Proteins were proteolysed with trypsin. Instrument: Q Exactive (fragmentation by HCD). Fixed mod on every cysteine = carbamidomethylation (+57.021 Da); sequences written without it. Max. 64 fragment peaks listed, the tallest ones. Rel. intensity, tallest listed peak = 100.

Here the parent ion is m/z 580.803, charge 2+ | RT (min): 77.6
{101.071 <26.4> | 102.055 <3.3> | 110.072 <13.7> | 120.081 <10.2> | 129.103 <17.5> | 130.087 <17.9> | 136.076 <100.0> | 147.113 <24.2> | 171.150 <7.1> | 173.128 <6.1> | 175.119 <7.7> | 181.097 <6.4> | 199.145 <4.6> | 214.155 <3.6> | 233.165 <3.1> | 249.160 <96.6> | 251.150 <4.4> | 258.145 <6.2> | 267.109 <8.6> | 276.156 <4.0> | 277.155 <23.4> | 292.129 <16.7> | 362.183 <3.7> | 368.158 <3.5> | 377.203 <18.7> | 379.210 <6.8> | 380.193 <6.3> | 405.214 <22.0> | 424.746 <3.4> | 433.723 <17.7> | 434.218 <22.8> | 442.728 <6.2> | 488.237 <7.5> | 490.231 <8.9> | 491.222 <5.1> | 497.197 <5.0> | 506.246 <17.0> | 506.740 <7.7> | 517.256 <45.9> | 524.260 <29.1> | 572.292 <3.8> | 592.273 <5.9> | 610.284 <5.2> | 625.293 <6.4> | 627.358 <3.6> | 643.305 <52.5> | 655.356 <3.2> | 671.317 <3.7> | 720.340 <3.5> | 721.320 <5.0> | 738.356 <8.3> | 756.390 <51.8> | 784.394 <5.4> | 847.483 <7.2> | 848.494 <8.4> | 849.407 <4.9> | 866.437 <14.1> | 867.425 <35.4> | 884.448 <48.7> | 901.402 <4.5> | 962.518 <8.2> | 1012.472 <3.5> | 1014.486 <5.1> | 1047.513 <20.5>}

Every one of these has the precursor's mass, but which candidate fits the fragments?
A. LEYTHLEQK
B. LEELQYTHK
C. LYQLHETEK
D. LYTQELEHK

LYQLHETEK, choice C. How many b and y ions match? 4 for A, 4 for B, 15 for C and 7 for D.

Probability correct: 99%
Explained peaks: 136.076: imm. Y; 249.160: a2+; 643.305: y5+; 756.390: y6+; 884.448: y7+; 524.260: y8++; 101.071: imm. Q; 147.113: y1+; 277.155: b2+; 434.218: b7-H2O++; 405.214: b3+; 1047.513: y8+; 377.203: y3+; 130.087: y1-NH3+; 433.723: y7-H2O++; 129.103: y1-H2O+; 506.246: y4+; 292.129: YQ internal; 866.437: y7-H2O+; 110.072: imm. H; 267.109: HE internal; 488.237: y4-H2O+; 379.210: QLH internal; 625.293: y5-H2O+; 380.193: LHE internal; 258.145: y2-H2O+; 442.728: y7++; 784.394: b6+; 1014.486: b8+; 497.197: HETE internal; 251.150: LH internal; 276.156: y2+; 572.292: precursor-NH3++; 362.183: LHE-H2O internal; 627.358: a5+; 368.158: HET internal; 102.055: imm. E; 655.356: b5+